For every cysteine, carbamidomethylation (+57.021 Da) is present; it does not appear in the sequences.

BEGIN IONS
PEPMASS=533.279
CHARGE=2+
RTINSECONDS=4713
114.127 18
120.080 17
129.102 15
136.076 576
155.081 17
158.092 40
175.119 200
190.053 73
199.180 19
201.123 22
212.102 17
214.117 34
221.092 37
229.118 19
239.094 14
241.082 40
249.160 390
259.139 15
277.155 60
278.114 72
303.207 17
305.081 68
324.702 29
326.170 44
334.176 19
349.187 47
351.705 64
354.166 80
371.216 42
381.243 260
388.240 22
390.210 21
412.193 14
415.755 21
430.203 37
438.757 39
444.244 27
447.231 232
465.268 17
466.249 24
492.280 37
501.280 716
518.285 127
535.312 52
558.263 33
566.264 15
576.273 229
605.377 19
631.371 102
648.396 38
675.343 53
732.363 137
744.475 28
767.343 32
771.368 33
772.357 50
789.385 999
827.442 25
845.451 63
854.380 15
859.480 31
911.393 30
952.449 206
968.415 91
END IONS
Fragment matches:
175.119: y1+ +R
388.240: y3+ +GR
535.312: y4+ +F
648.396: y5+ +L
324.702: y5++
381.243: y6++ +L
438.757: y7++ +D
190.053: b1+ +[+42.0106]-M[+15.9949]
305.081: b2+ +D
158.092: y1-NH3+
371.216: y3-NH3+
518.285: y4-NH3+
631.371: y5-NH3+
859.480: y7-NH3+
241.082: b2-CH4SO+
354.166: b3-CH4SO+
827.442: b7-CH4SO+
501.280: parent-CH4SO++
120.080: immonium F
Candidate: [+42.0106]-M[+15.9949]DLLFGRR 0.99
Theoretical neutral mass: 1064.5437 Da; Cleavages seen: 6 of 7; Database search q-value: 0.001; Organism: Mus musculus; Order not fixed by the main ion series: G6-R7

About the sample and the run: Organism of origin: Mus musculus. Cleavage enzyme: trypsin. Instrument: LTQ Orbitrap (fragmentation by HCD).